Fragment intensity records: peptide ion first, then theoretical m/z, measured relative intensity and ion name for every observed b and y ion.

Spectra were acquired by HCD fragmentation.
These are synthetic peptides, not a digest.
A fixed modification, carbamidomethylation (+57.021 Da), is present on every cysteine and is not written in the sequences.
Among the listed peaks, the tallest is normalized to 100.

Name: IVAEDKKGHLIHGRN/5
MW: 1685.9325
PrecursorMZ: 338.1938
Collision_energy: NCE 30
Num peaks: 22
133.061 7 y(1)
213.160 5 b(2)
242.125 35 y(4)++
298.667 12 y(5)++
346.183 49 y(3)
355.209 8 y(6)++
387.232 9 y(10)+++
421.243 3 b(8)++
423.738 6 y(7)++
425.574 9 y(11)+++
452.249 20 y(8)++
468.588 5 y(12)+++
483.242 100 y(4)
489.772 3 b(9)++
492.267 25 y(13)+++
516.297 24 y(9)++
596.326 45 y(5)
637.857 15 y(11)++
702.379 4 y(12)++
709.410 17 y(6)
846.469 3 y(7)
903.491 13 y(8)

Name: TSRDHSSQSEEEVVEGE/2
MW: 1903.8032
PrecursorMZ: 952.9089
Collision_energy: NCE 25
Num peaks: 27
148.060 2 y(1)
205.082 3 y(2)
334.124 7 y(3)
433.193 10 y(4)
460.215 3 b(4)
532.261 4 y(5)
558.239 2 b(10)++
597.274 7 b(5)
622.761 10 b(11)++
661.304 2 y(6)
684.306 5 b(6)
687.282 71 b(12)++
736.816 100 b(13)++
771.338 2 b(7)
786.350 77 b(14)++
790.346 2 y(7)
850.872 78 b(15)++
879.382 22 b(16)++
899.397 8 b(8)
986.429 2 b(9)
1006.421 2 y(9)
1115.471 5 b(10)
1244.514 4 b(11)
1373.556 8 b(12)
1445.603 1 y(13)
1472.625 10 b(13)
1571.693 5 b(14)

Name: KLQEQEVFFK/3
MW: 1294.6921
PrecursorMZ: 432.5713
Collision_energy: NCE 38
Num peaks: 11
147.113 72 y(1)
221.128 3 y(3)++
242.186 29 b(2)
294.181 100 y(2)
370.245 25 b(3)
441.250 59 y(3)
499.287 15 b(4)
540.318 18 y(4)
627.346 4 b(5)
669.361 6 y(5)
756.389 4 b(6)

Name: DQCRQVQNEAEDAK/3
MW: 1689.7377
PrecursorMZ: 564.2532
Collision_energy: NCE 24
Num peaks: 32
147.113 3 y(1)
218.150 22 y(2)
244.093 32 b(2)
280.616 1 b(4)++
333.177 6 y(3)
344.645 21 b(5)++
388.675 6 y(7)++
394.179 29 b(6)++
404.123 4 b(3)
452.704 11 y(8)++
458.209 32 b(7)++
462.219 10 y(4)
502.238 5 y(9)++
515.230 13 b(8)++
533.257 43 y(5)
560.225 5 b(4)
566.267 2 y(10)++
579.751 22 b(9)++
615.270 3 b(10)++
644.318 19 y(11)++
662.299 26 y(6)
679.791 1 b(11)++
688.283 27 b(5)
724.333 100 y(12)++
737.305 4 b(12)++
776.342 82 y(7)
787.352 37 b(6)
788.363 11 y(13)++
904.401 35 y(8)
915.410 18 b(7)
1003.469 3 y(9)
1029.453 2 b(8)

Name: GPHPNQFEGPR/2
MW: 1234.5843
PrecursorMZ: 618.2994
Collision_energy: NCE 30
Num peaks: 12
155.081 3 b(2)
292.140 45 b(3)
329.193 11 y(3)
472.733 15 y(8)++
541.262 58 y(9)++
589.789 3 y(10)++
605.304 3 y(5)
733.363 2 y(6)
847.406 8 y(7)
907.406 5 b(8)
944.458 100 y(8)
1081.517 8 y(9)

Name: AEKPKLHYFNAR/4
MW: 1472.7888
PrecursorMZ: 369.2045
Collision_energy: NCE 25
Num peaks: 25
175.119 9 y(1)
201.087 7 b(2)
246.156 20 y(2)
254.137 2 y(4)++
268.829 2 b(7)+++
323.184 2 b(8)+++
335.669 7 y(5)++
360.199 59 y(3)
372.206 2 b(9)+++
382.545 7 y(9)+++
402.740 30 b(7)++
404.198 6 y(6)++
410.221 2 b(10)+++
425.244 24 y(10)+++
460.741 9 y(7)++
468.258 29 y(11)+++
484.272 16 b(8)++
507.267 37 y(4)
524.788 8 y(8)++
557.806 3 b(9)++
573.314 100 y(9)++
614.827 2 b(10)++
670.331 21 y(5)
807.390 8 y(6)
920.474 7 y(7)

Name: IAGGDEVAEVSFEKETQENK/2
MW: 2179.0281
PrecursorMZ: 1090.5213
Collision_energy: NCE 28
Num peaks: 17
261.156 33 y(2)
543.241 17 b(6)
619.305 17 y(5)
642.309 33 b(7)
713.346 17 b(8)
748.347 17 y(6)
842.389 33 b(9)
876.442 33 y(7)
883.926 33 y(15)++
941.457 33 b(10)
998.461 83 y(18)++
1033.979 50 y(19)++
1152.553 17 y(9)
1239.585 100 y(10)
1338.654 33 y(11)
1467.696 33 y(12)
1538.733 33 y(13)

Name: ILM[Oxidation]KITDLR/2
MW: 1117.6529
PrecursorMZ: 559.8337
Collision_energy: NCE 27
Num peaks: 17
175.119 3 y(1)
227.175 10 b(2)
288.203 100 y(2)
373.232 2 y(6)++
374.211 10 b(3)
403.230 2 y(3)
446.750 31 y(7)++
502.306 5 b(4)
503.292 24 y(8)++
504.278 14 y(4)
615.390 8 b(5)
617.362 19 y(5)
716.438 2 b(6)
745.457 21 y(6)
831.464 33 b(7)
892.492 14 y(7)
1005.576 1 y(8)